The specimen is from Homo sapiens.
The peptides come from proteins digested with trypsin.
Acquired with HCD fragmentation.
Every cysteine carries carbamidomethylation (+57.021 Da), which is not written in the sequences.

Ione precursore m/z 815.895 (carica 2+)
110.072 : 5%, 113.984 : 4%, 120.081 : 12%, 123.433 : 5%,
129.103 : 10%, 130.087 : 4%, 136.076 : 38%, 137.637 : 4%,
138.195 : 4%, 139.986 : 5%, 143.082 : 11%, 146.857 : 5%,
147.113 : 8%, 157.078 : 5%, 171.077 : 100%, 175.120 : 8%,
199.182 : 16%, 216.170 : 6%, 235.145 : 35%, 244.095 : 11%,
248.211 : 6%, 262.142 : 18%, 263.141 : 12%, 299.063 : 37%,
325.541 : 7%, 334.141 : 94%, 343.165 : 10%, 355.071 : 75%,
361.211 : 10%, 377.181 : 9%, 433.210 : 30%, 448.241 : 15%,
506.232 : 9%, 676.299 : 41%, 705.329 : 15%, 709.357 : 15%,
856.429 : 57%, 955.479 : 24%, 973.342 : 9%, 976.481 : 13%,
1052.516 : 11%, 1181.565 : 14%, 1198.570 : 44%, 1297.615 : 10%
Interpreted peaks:
| m/z | ion |
|---|---|
| 147.113 | y1 +K |
| 262.142 | y2 +D |
| 361.211 | y3 +V |
| 448.241 | y4 +S |
| 709.357 | y6 +NF |
| 856.429 | y7 +F |
| 955.479 | y8 +V |
| 1198.570 | y10 +NE |
| 171.077 | b1 +[Acetyl]-Q |
| 334.141 | b2 +Y |
| 433.210 | b3 +V |
| 676.299 | b5 +NE |
| 129.103 | y1-H2O |
| 130.087 | y1-NH3 |
| 1181.565 | y10-NH3 |
| 143.082 | a1 |
| 235.145 | internal YV-CO |
| 244.095 | internal NE |
| 263.141 | internal YV |
| 343.165 | internal VNE |
| 377.181 | internal YVN |
| 120.081 | imm. F |
| 136.076 | imm. Y |
Top hit: [Acetyl]-QYVNEVFNFSVDK [confident]
Mods: acetylation on the N-terminus
Calculated mass: 1629.7675 Da
Intensity explained: 71%
Backbone bonds with an ion: 10 of 12
Source protein: Protein Aster-B (GRAMD1B, Q3KR37)
Protein's organism: Homo sapiens